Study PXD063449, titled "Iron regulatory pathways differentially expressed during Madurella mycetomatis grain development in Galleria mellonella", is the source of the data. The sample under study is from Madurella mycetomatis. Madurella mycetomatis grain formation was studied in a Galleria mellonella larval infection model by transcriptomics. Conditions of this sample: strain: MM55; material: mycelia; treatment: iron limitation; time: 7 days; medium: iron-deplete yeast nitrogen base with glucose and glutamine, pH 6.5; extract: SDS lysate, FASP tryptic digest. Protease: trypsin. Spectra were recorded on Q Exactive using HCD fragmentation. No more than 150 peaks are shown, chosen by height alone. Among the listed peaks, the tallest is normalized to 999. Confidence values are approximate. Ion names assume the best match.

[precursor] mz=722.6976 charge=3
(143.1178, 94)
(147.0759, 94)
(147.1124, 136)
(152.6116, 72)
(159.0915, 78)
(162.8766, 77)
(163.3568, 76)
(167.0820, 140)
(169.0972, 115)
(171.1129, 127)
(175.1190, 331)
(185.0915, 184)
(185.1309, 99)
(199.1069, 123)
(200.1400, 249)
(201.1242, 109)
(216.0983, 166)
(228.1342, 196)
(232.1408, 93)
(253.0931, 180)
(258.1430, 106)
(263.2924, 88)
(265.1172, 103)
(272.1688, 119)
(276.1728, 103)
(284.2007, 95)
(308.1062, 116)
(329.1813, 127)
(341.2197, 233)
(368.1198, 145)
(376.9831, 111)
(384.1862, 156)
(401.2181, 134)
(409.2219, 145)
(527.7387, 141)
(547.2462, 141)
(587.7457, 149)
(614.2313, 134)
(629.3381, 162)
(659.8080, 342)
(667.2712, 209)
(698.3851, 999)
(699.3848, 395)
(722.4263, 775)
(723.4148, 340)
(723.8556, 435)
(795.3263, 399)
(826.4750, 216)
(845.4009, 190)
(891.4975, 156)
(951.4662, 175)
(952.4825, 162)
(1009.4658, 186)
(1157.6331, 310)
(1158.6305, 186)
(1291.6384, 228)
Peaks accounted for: {"175.1190": "y1", "401.2181": "y3", "698.3851": "y6", "826.4750": "y7", "1157.6331": "y10", "185.1309": "b2", "667.2712": "b6", "795.3263": "b7", "1009.4658": "b9", "384.1862": "y3-NH3", "368.1198": "int(DHD)", "699.3848": "y6 iso1", "1158.6305": "y10 iso1"}
Proposed sequence: ALDHDDQLTPSFKPSLPER
Certainty: 0.90
Alternatives: n/a
Mods: none
Theoretical neutral mass: 2165.0753 Da
Precursor error: -2.0 ppm
Intensity explained: 34%
Cleavages seen: 8 of 18
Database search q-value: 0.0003
From protein: Alpha-dioxygenase 2 (MMYC01_203222, A0A175WDQ4)
Organism: Madurella mycetomatis
Neutral mass: 2165.071 Da
Residues the ladder does not order: A1-L2, D3-D6, L8-T9, P10-F12, P14-L16, P17-E18